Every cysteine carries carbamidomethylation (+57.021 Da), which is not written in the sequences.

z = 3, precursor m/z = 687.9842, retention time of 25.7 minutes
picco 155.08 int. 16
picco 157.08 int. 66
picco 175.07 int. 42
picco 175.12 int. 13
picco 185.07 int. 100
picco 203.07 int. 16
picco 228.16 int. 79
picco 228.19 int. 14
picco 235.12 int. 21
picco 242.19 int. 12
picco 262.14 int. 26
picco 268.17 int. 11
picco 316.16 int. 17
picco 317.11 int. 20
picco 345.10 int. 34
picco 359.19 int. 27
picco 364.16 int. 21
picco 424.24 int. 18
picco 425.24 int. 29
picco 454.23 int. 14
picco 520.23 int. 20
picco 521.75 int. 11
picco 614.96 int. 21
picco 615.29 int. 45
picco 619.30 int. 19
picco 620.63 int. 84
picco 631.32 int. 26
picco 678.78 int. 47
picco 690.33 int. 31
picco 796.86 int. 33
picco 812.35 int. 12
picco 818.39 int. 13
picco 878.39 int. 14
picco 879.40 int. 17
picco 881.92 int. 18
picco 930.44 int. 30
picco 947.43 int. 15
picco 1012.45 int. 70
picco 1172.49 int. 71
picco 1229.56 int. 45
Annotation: 262.14 = y2+, 520.23 = y4+, 619.30 = y5+, 690.33 = y6+, 818.39 = y7+, 947.43 = y8+, 1229.56 = y11+, 615.29 = y11++, 796.86 = y14++, 881.92 = y16++, 620.63 = y17+++, 203.07 = b2+, 175.07 = a2+, 268.17 = int PGL, 364.16 = int PHE, 631.32 = int PGLPHE
What it could be:
#1 DSPGLPHEPGQEQAVEEDK - 99%
Formula: C86H132N24O35
Calculated monoisotopic mass: 2060.9287 Da
Intensity explained: 38%
Cleavages seen: 10 of 18
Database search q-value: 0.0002
Protein: Golgi membrane protein 1 (GOLM1, A0A9L0R3F3)
Position in protein: 298-316
Precursor neutral mass: 2060.931 Da

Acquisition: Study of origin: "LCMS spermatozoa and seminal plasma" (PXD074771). Sample species: Equus caballus. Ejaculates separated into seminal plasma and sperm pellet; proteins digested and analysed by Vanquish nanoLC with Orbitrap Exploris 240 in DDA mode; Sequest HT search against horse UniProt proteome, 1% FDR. Recorded for this sample: material: spermatozoa (semen pellet). Proteolysis: trypsin. The fragmentation method was HCD.